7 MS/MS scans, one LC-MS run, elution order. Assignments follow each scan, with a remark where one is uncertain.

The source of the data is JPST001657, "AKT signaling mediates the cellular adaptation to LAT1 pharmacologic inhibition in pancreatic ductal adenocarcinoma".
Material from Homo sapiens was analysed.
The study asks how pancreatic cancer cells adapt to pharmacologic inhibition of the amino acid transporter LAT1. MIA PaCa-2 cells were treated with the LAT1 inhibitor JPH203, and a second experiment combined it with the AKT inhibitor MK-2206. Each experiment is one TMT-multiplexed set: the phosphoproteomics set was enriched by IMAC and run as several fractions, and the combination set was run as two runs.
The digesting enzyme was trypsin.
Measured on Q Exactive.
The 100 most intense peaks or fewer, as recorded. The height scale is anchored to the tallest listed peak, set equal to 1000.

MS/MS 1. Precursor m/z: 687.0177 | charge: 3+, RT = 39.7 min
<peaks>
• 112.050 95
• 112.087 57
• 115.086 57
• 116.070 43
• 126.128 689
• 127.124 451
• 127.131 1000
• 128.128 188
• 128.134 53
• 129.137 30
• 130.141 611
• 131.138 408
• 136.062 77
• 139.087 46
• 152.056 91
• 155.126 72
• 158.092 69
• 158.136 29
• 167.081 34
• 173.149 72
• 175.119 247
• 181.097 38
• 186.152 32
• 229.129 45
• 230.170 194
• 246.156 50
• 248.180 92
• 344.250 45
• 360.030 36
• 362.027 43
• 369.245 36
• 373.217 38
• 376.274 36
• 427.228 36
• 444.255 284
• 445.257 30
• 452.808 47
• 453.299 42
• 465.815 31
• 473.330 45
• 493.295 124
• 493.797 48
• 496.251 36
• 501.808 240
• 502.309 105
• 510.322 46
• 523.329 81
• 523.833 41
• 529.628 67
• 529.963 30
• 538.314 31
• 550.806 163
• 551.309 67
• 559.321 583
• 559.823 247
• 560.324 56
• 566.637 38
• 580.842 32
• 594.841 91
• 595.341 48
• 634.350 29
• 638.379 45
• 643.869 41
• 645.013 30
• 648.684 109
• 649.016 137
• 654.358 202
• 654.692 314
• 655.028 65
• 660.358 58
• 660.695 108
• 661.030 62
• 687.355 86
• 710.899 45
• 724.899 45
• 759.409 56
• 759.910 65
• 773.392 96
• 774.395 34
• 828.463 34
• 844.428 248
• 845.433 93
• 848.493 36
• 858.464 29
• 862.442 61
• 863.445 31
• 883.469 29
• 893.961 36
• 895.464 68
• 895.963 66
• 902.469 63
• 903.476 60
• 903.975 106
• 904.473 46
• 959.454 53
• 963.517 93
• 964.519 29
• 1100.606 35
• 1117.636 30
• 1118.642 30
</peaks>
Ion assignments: Imm-R-NH3 = 112.087, tag reporter = 126.128, tag reporter = 127.124, tag reporter = 127.131, tag reporter = 128.128, tag reporter = 128.134, tag reporter = 129.137, tag reporter = 130.141, tag reporter = 131.138, y1-NH3 = 158.092, y1 = 175.119, y2-NH3 = 229.129, intact tag = 230.170, y2 = 246.156, y4-NH3 = 427.228, y4 = 444.255, y4 iso1 = 445.257, b5-NH3++ = 493.295, b5-NH3++ iso1 = 493.797, b5++ = 501.808, b5++ iso1 = 502.309, b6-NH3++ = 550.806, b6-NH3++ iso1 = 551.309, b6++ = 559.321, b6++ iso1 = 559.823, b6++ iso2 = 560.324, b7++ = 594.841, b7++ iso1 = 595.341, p-H3PO4+++ = 654.358, p-H3PO4+++ iso1 = 654.692, p-H3PO4+++ iso2 = 655.028, b9++ = 724.899, b10-H3PO4++ = 759.409, b10-H3PO4++ iso1 = 759.910, y7-H3PO4 = 773.392, y7-H3PO4 iso1 = 774.395, y8-H3PO4 = 844.428, y8-H3PO4 iso1 = 845.433, b12-H3PO4++ = 858.464, y9-H3PO4 = 959.454, b6-NH3 = 1100.606, b6 = 1117.636, b6 iso1 = 1118.642
Hits:
1) [TMT6plex]-RK[TMT6plex]GSDDAPYS[Phospho]PTAR | confident, 99%
Monoisotopic mass: 2058.0301 Da
Explained intensity: 71%

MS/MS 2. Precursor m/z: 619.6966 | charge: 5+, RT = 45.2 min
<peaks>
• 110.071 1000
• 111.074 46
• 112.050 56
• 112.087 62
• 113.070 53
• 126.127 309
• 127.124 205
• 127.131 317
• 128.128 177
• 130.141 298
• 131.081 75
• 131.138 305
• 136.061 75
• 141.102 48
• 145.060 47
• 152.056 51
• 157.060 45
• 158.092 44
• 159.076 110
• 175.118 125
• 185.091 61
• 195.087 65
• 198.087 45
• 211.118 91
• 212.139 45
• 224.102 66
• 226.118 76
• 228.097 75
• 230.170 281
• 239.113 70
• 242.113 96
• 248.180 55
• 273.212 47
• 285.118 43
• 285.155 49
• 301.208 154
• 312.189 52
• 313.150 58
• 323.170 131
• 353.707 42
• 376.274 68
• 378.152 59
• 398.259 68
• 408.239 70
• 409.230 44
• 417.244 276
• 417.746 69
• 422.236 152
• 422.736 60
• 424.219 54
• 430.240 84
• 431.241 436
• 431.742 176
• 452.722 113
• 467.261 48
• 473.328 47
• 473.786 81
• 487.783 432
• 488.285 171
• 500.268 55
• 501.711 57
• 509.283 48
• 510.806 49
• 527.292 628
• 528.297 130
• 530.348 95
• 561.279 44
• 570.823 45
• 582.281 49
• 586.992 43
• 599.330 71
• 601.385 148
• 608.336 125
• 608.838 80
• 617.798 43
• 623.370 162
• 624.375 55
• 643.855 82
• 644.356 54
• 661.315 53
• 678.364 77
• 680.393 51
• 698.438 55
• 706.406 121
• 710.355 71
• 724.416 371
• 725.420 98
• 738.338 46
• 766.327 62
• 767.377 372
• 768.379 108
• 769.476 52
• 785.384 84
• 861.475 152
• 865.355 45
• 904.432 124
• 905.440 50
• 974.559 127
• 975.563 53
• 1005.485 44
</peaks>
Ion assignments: Imm-H = 110.071, Imm-H iso1 = 111.074, Imm-R-NH3 = 112.087, tag reporter = 126.127, tag reporter = 127.124, tag reporter = 127.131, tag reporter = 128.128, tag reporter = 130.141, int(AS-CO) = 131.081, tag reporter = 131.138, int(SG) = 145.060, y1-NH3 = 158.092, int(AS) = 159.076, y1 = 175.118, int(PS) = 185.091, int(HG) = 195.087, int(TH-CO) = 211.118, int(PSG-H2O) = 224.102, int(PQ) = 226.118, intact tag = 230.170, int(TH) = 239.113, int(PSG) = 242.113, a1 = 273.212, b1 = 301.208, int(PSGA) = 313.150, int(PPQ) = 323.170, b2 = 398.259, b6-H2O++ = 422.236, b6-H2O++ iso1 = 422.736, int(PPQT) = 424.219, y4 = 430.240, b6++ = 431.241, b6++ iso1 = 431.742, y10-H3PO4++ = 452.722, b7++ = 487.783, b7++ iso1 = 488.285, y10++ = 501.711, y5-H2O = 509.283, y5 = 527.292, y5 iso1 = 528.297, int(PPQTH) = 561.279, b9-H2O++ = 570.823, y13-H3PO4++ = 582.281, b10-H2O++ = 599.330, b10++ = 608.336, b10++ iso1 = 608.838, y14-H3PO4++ = 617.798, b4 = 623.370, b4 iso1 = 624.375, b11++ = 643.855, b11++ iso1 = 644.356, y15-H3PO4++ = 661.315, b12-H2O++ = 678.364, b5-H2O = 706.406, y8-H3PO4 = 710.355, b5 = 724.416, b5 iso1 = 725.420, y9-H3PO4 = 767.377, y9-H3PO4 iso1 = 768.379, b6 = 861.475, y9 = 865.355, y10-H3PO4 = 904.432, y10-H3PO4 iso1 = 905.440, b7 = 974.559, b7 iso1 = 975.563, y11-H3PO4 = 1005.485
Hits:
1) [TMT6plex]-APPQTHLPSGASSGTGSASATHGGGS[Phospho]PPGTR | confident, 99%
Monoisotopic mass: 3093.4468 Da
Explained intensity: 81%

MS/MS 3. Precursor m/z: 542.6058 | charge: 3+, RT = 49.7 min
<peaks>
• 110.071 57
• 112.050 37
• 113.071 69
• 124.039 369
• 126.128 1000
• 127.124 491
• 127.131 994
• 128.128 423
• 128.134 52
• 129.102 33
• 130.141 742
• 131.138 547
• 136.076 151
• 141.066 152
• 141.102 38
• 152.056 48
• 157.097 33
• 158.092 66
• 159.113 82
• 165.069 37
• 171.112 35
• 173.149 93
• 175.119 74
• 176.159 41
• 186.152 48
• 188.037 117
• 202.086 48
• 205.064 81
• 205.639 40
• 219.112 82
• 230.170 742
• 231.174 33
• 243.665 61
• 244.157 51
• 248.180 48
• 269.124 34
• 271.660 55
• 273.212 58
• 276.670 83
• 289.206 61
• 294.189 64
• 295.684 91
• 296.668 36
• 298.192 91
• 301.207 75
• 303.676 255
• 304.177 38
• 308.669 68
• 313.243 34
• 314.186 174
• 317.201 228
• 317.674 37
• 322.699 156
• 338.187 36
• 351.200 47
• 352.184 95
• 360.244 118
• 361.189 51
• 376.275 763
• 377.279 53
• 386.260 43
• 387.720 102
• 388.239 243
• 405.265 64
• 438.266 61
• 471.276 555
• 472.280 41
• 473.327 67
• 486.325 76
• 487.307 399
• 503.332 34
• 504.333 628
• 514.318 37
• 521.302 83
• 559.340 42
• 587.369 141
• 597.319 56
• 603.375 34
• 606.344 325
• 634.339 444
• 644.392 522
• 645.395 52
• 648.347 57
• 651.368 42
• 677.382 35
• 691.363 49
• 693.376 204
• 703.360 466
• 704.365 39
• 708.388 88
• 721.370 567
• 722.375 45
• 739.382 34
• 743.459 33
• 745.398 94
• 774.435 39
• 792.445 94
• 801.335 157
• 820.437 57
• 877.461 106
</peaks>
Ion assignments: tag reporter = 126.128, tag reporter = 127.124, tag reporter = 127.131, tag reporter = 128.128, tag reporter = 128.134, int(VG-CO) = 129.102, tag reporter = 130.141, tag reporter = 131.138, Imm-Y = 136.076, int(VG) = 157.097, int(GM[Oxidation]) = 205.064, intact tag = 230.170, intact tag iso1 = 231.174, y2-NH3++ = 244.157, a1 = 289.206, b1 = 317.201, y3-NH3++ = 317.674, a2 = 360.244, y1 = 376.275, y1 iso1 = 377.279, b2 = 388.239, b3-H3PO4 = 471.276, b3-H3PO4 iso1 = 472.280, y2-H2O = 486.325, y2-NH3 = 487.307, y2 = 504.333, y3-CH4SO = 587.369, b4-H3PO4 = 634.339, y4-CH4SO = 644.392, y4-CH4SO iso1 = 645.395, y3 = 651.368, y4-NH3 = 691.363, y4 = 708.388, b5-H3PO4 = 721.370, b5-H3PO4 iso1 = 722.375, y5-CH4SO = 743.459, b5-H2O = 801.335, b6-H3PO4 = 820.437, b7-H3PO4 = 877.461
Hits:
1) [TMT6plex]-SAT[Phospho]YSVGM[Oxidation]QK[TMT6plex] | confident, 99%
Monoisotopic mass: 1624.7938 Da
Explained intensity: 68%

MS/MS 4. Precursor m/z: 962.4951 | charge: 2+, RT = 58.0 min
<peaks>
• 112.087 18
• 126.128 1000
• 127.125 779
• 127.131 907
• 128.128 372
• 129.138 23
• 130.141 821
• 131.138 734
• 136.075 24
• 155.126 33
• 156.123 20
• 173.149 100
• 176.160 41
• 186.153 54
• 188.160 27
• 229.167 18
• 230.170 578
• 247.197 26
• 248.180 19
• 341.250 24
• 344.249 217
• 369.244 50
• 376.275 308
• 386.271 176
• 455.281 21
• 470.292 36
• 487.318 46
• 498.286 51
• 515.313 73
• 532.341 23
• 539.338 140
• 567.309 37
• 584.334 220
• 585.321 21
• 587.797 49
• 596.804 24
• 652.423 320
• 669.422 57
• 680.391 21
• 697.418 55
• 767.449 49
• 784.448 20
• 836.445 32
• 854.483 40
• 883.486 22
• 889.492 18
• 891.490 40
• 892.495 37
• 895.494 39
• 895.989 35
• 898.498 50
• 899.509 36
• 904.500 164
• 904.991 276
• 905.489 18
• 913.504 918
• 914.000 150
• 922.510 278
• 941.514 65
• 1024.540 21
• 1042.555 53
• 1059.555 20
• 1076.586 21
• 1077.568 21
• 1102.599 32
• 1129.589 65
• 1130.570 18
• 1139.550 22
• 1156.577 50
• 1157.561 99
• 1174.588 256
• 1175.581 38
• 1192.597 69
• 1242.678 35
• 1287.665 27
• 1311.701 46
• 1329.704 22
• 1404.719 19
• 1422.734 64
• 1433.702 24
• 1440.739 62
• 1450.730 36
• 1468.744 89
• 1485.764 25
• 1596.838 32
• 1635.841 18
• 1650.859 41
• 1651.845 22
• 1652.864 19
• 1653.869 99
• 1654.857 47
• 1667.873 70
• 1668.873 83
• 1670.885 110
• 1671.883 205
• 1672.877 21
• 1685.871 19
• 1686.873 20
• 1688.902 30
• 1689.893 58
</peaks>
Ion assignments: Imm-R-NH3 = 112.087, tag reporter = 126.128, tag reporter = 127.125, tag reporter = 127.131, tag reporter = 128.128, tag reporter = 129.138, tag reporter = 130.141, tag reporter = 131.138, Imm-Y = 136.075, intact tag = 230.170, y1 = 376.275, b1 = 386.271, a2 = 487.318, b2-NH3 = 498.286, b2 = 515.313, y2 = 539.338, b3-H3PO4 = 584.334, b9-H3PO4++ = 587.797, y3 = 652.423, b4-H3PO4 = 697.418, y4 = 767.449, b5-H3PO4 = 784.448, y5 = 854.483, p-H3PO4++ = 913.504, p-H3PO4++ iso1 = 914.000, y6 = 941.514, y7 = 1042.555, b8-H3PO4 = 1059.555, y8 = 1129.589, b9-H3PO4 = 1174.588, y9 = 1242.678, b10-H3PO4 = 1287.665, y10-H3PO4 = 1311.701, y11-H3PO4 = 1440.739, b11-H3PO4 = 1450.730
Hits:
1) [TMT6plex]-RES[Phospho]LSTSSDLYK[TMT6plex] | fairly confident, 95%
Monoisotopic mass: 1922.9756 Da
Explained intensity: 71%

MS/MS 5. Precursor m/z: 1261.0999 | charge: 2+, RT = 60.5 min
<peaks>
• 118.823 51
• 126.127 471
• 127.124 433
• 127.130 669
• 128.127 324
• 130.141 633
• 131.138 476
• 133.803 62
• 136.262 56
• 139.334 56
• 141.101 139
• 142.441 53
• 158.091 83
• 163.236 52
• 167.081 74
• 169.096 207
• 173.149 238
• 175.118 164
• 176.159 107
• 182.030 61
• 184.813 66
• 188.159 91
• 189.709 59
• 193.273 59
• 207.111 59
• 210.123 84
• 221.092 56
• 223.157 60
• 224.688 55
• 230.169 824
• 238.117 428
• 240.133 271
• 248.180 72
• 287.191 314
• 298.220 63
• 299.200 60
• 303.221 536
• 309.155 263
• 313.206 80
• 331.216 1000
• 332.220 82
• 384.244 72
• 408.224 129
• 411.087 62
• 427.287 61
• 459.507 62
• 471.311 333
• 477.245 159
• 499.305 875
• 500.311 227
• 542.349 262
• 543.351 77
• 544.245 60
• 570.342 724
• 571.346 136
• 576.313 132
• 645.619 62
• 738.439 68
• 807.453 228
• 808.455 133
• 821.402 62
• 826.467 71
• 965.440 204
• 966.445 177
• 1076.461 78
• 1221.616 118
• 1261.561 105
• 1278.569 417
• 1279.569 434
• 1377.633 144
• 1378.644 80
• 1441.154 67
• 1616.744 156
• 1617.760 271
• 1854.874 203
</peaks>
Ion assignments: tag reporter = 126.127, tag reporter = 127.124, tag reporter = 127.130, tag reporter = 128.127, tag reporter = 130.141, tag reporter = 131.138, int(PA-CO) = 141.101, y1-NH3 = 158.091, int(PA) = 169.096, y1 = 175.118, intact tag = 230.169, int(PAA) = 240.133, a1 = 303.221, b1 = 331.216, b1 iso1 = 332.220, int(PAAPA) = 408.224, a3 = 471.311, b3 = 499.305, b3 iso1 = 500.311, a4 = 542.349, a4 iso1 = 543.351, b4 = 570.342, b4 iso1 = 571.346, b7-H3PO4 = 807.453, b7-H3PO4 iso1 = 808.455, y10 = 965.440, y10 iso1 = 966.445, y11-H2O = 1076.461, y13 = 1278.569, y13 iso1 = 1279.569, y14 = 1377.633, y14 iso1 = 1378.644
Hits:
1) [TMT6plex]-TPAAPAS[Phospho]PAAVPSEGSGGSTTGWR | fairly confident, 90%
Monoisotopic mass: 2520.1849 Da
Explained intensity: 71%

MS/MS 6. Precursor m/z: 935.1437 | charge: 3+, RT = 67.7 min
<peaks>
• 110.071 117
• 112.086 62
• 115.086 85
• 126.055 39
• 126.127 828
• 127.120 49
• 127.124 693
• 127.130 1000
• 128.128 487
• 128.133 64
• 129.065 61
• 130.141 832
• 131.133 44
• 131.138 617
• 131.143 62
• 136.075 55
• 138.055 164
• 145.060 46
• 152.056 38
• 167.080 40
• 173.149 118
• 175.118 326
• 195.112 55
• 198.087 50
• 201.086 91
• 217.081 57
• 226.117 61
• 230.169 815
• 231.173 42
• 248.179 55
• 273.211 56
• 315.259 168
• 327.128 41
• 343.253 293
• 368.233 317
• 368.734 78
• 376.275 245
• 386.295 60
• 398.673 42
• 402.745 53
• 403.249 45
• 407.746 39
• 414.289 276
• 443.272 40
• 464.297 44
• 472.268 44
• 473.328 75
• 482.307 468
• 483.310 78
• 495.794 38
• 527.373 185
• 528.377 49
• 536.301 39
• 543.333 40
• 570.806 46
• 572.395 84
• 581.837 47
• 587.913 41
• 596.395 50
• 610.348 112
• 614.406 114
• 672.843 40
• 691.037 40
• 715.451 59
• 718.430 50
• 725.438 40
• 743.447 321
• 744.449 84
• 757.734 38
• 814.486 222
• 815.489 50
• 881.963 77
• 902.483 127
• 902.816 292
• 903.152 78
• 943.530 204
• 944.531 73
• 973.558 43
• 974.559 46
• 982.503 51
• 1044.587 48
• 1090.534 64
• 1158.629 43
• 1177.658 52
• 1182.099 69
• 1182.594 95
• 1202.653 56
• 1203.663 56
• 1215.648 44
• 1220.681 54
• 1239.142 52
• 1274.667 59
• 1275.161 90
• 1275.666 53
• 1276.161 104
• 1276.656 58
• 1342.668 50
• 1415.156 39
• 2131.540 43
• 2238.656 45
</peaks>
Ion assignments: Imm-R-NH3 = 112.086, tag reporter = 126.127, tag reporter = 127.120, tag reporter = 127.124, tag reporter = 127.130, tag reporter = 128.128, tag reporter = 128.133, int(GA) = 129.065, tag reporter = 130.141, tag reporter = 131.133, tag reporter = 131.138, tag reporter = 131.143, int(SG) = 145.060, y1 = 175.118, int(PP) = 195.112, int(EA) = 201.086, int(SE) = 217.081, intact tag = 230.169, intact tag iso1 = 231.173, a1 = 315.259, b1 = 343.253, y6++ = 368.233, y6++ iso1 = 368.734, a2 = 386.295, y7-H3PO4++ = 402.745, y7-H3PO4++ iso1 = 403.249, b2 = 414.289, y4-H2O = 464.297, y4 = 482.307, y4 iso1 = 483.310, y9-H3PO4++ = 495.794, b3 = 527.373, b3 iso1 = 528.377, y11-H3PO4++ = 581.837, b4-H2O = 596.395, y12-H3PO4++ = 610.348, b4 = 614.406, a5 = 715.451, y6-NH3 = 718.430, b5-H2O = 725.438, b5 = 743.447, b5 iso1 = 744.449, b6 = 814.486, b6 iso1 = 815.489, y18-H3PO4++ = 881.963, p-H3PO4+++ = 902.483, p-H3PO4+++ iso1 = 902.816, p-H3PO4+++ iso2 = 903.152, b7 = 943.530, b7 iso1 = 944.531, y24-H3PO4++ = 1182.099, y24-H3PO4++ iso1 = 1182.594, b10 = 1215.648
Hits:
1) [TMT6plex]-IAISEAEQSGAAEGTASVS[Phospho]PRPPIR | fairly confident, 95%
Monoisotopic mass: 2802.4116 Da
Explained intensity: 79%

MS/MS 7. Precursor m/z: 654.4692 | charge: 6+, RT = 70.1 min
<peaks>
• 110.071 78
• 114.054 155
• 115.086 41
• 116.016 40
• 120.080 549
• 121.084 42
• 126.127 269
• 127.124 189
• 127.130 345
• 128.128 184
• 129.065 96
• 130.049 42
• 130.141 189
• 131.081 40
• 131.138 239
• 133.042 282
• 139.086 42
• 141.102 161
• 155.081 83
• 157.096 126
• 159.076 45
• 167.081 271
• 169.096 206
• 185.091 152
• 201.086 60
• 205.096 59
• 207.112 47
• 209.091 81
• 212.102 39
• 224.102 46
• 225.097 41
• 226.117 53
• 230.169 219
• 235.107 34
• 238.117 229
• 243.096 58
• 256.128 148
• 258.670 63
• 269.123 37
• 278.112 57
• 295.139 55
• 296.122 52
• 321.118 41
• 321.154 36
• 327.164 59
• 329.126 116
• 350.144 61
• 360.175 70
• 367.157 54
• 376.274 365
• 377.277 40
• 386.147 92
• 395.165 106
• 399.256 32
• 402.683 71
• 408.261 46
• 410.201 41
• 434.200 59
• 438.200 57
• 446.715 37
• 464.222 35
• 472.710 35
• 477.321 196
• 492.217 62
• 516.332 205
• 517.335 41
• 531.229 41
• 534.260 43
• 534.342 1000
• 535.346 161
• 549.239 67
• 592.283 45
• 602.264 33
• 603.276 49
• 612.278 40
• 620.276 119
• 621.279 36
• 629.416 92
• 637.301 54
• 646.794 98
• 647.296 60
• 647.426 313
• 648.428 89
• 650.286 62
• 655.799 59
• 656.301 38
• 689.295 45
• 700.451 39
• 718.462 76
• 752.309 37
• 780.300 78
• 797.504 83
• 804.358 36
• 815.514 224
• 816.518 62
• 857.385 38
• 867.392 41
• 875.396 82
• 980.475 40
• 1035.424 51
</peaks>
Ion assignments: Imm-H = 110.071, b1 = 114.054, Imm-F = 120.080, Imm-F iso1 = 121.084, tag reporter = 126.127, tag reporter = 127.124, tag reporter = 127.130, tag reporter = 128.128, int(GA) = 129.065, tag reporter = 130.141, int(SA-CO) = 131.081, tag reporter = 131.138, Imm-C(cam) = 133.042, int(AP-CO) = 141.102, int(PG) = 155.081, int(PS-CO) = 157.096, int(SA) = 159.076, int(PS-H2O) = 167.081, int(AP) = 169.096, int(PS) = 185.091, int(AE) = 201.086, int(FG) = 205.096, int(SF-CO) = 207.112, int(PGG) = 212.102, int(SH) = 225.097, int(APG) = 226.117, intact tag = 230.169, int(SF) = 235.107, int(PSA-H2O) = 238.117, b2 = 243.096, int(PSA) = 256.128, y3-H2O++ = 258.670, int(PGGG) = 269.123, int(PSAA) = 327.164, int(AC[Carbamidomethyl]P) = 329.126, y1 = 376.274, y1 iso1 = 377.277, int(PGAC[Carbamidomethyl]) = 386.147, y6-H2O++ = 399.256, y6++ = 408.261, int(PSAPG) = 410.201, y2 = 477.321, y3-H2O = 516.332, y3-H2O iso1 = 517.335, y3 = 534.342, y3 iso1 = 535.346, b12-NH3++ = 603.276, y4-H2O = 629.416, b13-NH3++ = 646.794, b13-NH3++ iso1 = 647.296, y4 = 647.426, y4 iso1 = 648.428, y5-H2O = 700.451, y5 = 718.462, y6-H2O = 797.504, y6 = 815.514, y6 iso1 = 816.518
Hits:
1) [Acetyl]-AEPSAATQSHSISSSSFGAEPSAPGGGGS[Phospho]PGAC[Carbamidomethyl]PALGTK[TMT6plex] | doubtful, 15%
2) [Acetyl]-AEPSAAT[Phospho]QSHSISSSSFGAEPSAPGGGGSPGAC[Carbamidomethyl]PALGTK[TMT6plex] | doubtful, 10%
3) [Acetyl]-AEPSAATQSHSIS[Phospho]SSSFGAEPSAPGGGGSPGAC[Carbamidomethyl]PALGTK[TMT6plex] | doubtful, 5%
4) [Acetyl]-AEPSAATQSHS[Phospho]ISSSSFGAEPSAPGGGGSPGAC[Carbamidomethyl]PALGTK[TMT6plex] | doubtful, 5%
The site of the modification is ambiguous.